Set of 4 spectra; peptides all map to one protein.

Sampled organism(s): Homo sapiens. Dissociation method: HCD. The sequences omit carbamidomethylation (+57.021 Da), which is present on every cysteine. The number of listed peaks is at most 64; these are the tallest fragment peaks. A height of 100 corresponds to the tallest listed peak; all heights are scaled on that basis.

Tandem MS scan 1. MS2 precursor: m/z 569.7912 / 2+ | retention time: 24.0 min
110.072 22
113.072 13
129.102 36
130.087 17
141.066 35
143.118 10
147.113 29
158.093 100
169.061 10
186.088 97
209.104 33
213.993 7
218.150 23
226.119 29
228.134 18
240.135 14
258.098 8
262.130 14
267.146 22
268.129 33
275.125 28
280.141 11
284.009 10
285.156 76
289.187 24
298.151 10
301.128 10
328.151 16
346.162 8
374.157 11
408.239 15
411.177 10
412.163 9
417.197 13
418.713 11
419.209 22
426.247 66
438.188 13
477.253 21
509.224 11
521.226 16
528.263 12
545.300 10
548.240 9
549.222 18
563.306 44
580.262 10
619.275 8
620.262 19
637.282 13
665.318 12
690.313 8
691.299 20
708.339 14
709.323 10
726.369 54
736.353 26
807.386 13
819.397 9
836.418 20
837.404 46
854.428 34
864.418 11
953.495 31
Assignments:
  147.113 y1 +K
  218.150 y2 +A
  289.187 y3 +A
  426.247 y4 +H
  563.306 y5 +H
  726.369 y6 +Y
  854.428 y7 +Q
  953.495 y8 +V
  477.253 y8^2
  186.088 b2 +NA
  285.156 b3 +V
  129.102 y1-H2O
  130.087 y1-NH3
  408.239 y4-H2O
  837.404 y7-NH3
  419.209 y7-NH3^2
  169.061 b2-NH3
  267.146 b3-H2O
  268.129 b3-NH3
  158.093 a2
  209.104 int(HA)
  228.134 int(VQ)
  275.125 int(HH)
  280.141 int(HAA)
  301.128 int(YH)
  346.162 int(HHA)
  417.197 int(HHAA)
  438.188 int(YHH)
  509.224 int(YHHA)
  110.072 Imm-H
Candidate sequences:
1. NAVQYHHAAK [firm]

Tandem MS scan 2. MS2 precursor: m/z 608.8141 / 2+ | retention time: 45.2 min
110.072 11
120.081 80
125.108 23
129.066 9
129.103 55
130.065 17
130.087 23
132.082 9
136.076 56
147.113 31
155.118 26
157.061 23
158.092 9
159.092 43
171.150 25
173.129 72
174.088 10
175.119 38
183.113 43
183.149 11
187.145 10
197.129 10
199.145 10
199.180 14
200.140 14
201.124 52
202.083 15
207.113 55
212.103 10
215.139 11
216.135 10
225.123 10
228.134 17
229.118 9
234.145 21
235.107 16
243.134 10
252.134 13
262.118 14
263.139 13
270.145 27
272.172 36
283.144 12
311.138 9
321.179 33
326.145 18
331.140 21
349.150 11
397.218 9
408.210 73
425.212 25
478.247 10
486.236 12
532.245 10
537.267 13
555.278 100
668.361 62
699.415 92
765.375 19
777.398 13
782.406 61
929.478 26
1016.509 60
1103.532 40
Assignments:
  147.113 y1 +K
  234.145 y2 +S
  321.179 y3 +S
  408.210 y4 +S
  555.278 y5 +F
  668.361 y6 +L
  782.406 y7 +N
  929.478 y8 +F
  1016.509 y9 +S
  1103.532 y10 +S
  201.124 b2 +LS
  129.103 y1-H2O
  130.087 y1-NH3
  216.135 y2-H2O
  537.267 y5-H2O
  765.375 y7-NH3
  183.113 b2-H2O
  270.145 b3-H2O
  532.245 b5-NH3
  173.129 a2
  200.140 int(NL-CO)
  207.113 int(SF-CO)
  228.134 int(NL)
  235.107 int(SF)
  262.118 int(FN)
  331.140 int(SFN-H2O)
  349.150 int(SFN)
  120.081 Imm-F
Candidate sequences:
1. LSSFNLFSSSK [firm]

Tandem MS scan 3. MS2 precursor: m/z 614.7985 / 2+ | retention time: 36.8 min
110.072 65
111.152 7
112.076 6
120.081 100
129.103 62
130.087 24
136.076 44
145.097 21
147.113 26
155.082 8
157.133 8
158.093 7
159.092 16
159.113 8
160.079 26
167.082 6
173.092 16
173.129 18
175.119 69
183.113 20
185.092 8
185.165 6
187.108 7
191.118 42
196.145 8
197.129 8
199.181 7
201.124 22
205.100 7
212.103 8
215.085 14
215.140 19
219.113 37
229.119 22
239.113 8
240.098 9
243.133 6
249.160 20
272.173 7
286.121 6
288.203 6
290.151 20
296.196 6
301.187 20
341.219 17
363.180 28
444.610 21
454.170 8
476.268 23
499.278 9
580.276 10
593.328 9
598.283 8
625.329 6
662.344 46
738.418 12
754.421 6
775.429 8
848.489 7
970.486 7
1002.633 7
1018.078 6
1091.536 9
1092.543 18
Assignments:
  175.119 y1 +R
  363.180 y3 +MG
  476.268 y4 +I
  662.344 y5 +W
  775.429 y6 +I
  1091.536 y9 +SND
  454.170 b4
  158.093 y1-NH3
  110.072 Imm-H
  159.092 Imm-W
Candidate sequences:
1. HSNDIWIMGR [firm]

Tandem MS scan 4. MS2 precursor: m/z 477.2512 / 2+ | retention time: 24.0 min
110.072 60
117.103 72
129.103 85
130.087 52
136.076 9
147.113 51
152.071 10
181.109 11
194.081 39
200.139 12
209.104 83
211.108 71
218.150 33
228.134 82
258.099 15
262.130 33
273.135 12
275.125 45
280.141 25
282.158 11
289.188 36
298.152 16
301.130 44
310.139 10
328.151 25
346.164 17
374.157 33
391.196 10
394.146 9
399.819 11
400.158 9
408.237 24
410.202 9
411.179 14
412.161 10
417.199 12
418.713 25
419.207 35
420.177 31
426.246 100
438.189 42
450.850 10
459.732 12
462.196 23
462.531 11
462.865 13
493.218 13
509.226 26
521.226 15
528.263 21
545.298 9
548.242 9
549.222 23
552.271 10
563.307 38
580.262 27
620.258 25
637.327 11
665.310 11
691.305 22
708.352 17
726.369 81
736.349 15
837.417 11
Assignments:
  147.113 y1 +K
  218.150 y2 +A
  289.188 y3 +A
  426.246 y4 +H
  563.307 y5 +H
  282.158 y5^2
  726.369 y6 +Y
  228.134 b2 +VQ
  391.196 b3 +Y
  528.263 b4 +H
  665.310 b5 +H
  736.349 b6 +A
  129.103 y1-H2O
  130.087 y1-NH3
  408.237 y4-H2O
  419.207 y7-NH3^2
  211.108 b2-NH3
  200.139 a2
  181.109 int(HA-CO)
  209.104 int(HA)
  273.135 int(YH-CO)
  275.125 int(HH)
  280.141 int(HAA)
  301.130 int(YH)
  346.164 int(HHA)
  417.199 int(HHAA)
  438.189 int(YHH)
  509.226 int(YHHA)
  110.072 Imm-H
  136.076 Imm-Y
Candidate sequences:
1. VQYHHAAK [firm]

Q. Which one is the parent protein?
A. Purine nucleoside phosphorylase LACC1 (LACC1, Q8IV20).

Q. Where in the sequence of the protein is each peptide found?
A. NAVQYHHAAK (29-38), VQYHHAAK (31-38), LSSFNLFSSSK (207-217), HSNDIWIMGR (250-259).

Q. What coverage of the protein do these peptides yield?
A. 7% (31 of 430 residues).